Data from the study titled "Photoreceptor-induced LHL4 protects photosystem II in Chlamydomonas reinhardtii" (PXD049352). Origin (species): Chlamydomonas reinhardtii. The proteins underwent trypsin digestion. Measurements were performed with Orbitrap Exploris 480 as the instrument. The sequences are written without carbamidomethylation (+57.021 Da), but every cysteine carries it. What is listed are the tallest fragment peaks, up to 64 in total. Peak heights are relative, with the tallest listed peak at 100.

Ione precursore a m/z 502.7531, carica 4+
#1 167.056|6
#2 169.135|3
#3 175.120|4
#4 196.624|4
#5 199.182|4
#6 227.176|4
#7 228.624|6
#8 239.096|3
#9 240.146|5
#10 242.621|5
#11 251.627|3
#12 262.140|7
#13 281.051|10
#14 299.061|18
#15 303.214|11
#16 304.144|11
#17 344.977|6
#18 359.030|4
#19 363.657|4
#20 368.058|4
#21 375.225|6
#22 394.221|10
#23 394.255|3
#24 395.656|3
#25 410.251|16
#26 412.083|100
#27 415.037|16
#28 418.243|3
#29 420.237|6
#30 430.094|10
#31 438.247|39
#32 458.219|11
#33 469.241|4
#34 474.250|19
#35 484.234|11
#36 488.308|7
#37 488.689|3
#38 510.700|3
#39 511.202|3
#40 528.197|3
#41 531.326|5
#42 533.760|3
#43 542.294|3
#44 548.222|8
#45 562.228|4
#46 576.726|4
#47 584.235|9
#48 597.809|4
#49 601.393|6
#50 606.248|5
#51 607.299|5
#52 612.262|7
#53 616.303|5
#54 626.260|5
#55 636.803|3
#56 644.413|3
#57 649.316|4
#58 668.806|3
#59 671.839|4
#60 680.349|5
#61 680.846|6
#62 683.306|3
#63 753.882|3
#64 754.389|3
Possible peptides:
* RM(+15.99)PTFFETFPVLLLDK with a calcium ion in place of two protons (+37.947 Da) (unlocalised)	good
Protein's organism: Chlamydomonas reinhardtii
Annotation:
#1 167.056|6 "?"
#2 169.135|3 "?"
#3 175.120|4 "?"
#4 196.624|4 "?"
#5 199.182|4 "?"
#6 227.176|4 "?"
#7 228.624|6 "?"
#8 239.096|3 "?"
#9 240.146|5 "b_2-CH4SO"
#10 242.621|5 "b_4-H2O++"
#11 251.627|3 "b_4++"
#12 262.140|7 "y_2"
#13 281.051|10 "?"
#14 299.061|18 "?"
#15 303.214|11 "?"
#16 304.144|11 "b_2"
#17 344.977|6 "?"
#18 359.030|4 "?"
#19 363.657|4 "?"
#20 368.058|4 "?"
#21 375.225|6 "y_3"
#22 394.221|10 "?"
#23 394.255|3 "?"
#24 395.656|3 "?"
#25 410.251|16 "?"
#26 412.083|100 "?"
#27 415.037|16 "?"
#28 418.243|3 "?"
#29 420.237|6 "?"
#30 430.094|10 "?"
#31 438.247|39 "b_4-CH4SO"
#32 458.219|11 "?"
#33 469.241|4 "?"
#34 474.250|19 "?"
#35 484.234|11 "b_4-H2O"
#36 488.308|7 "y_4"
#37 488.689|3 "?"
#38 510.700|3 "?"
#39 511.202|3 "?"
#40 528.197|3 "?"
#41 531.326|5 "?"
#42 533.760|3 "?"
#43 542.294|3 "?"
#44 548.222|8 "?"
#45 562.228|4 "?"
#46 576.726|4 "?"
#47 584.235|9 "?"
#48 597.809|4 "y_10-H2O++"
#49 601.393|6 "y_5"
#50 606.248|5 "b_9++"
#51 607.299|5 "?"
#52 612.262|7 "?"
#53 616.303|5 "?"
#54 626.260|5 "?"
#55 636.803|3 "?"
#56 644.413|3 "?"
#57 649.316|4 "b_5"
#58 668.806|3 "?"
#59 671.839|4 "y_11-NH3++"
#60 680.349|5 "y_11++"
#61 680.846|6 "y_11++ M+1"
#62 683.306|3 "?"
#63 753.882|3 "y_12++"
#64 754.389|3 "y_12++ M+1"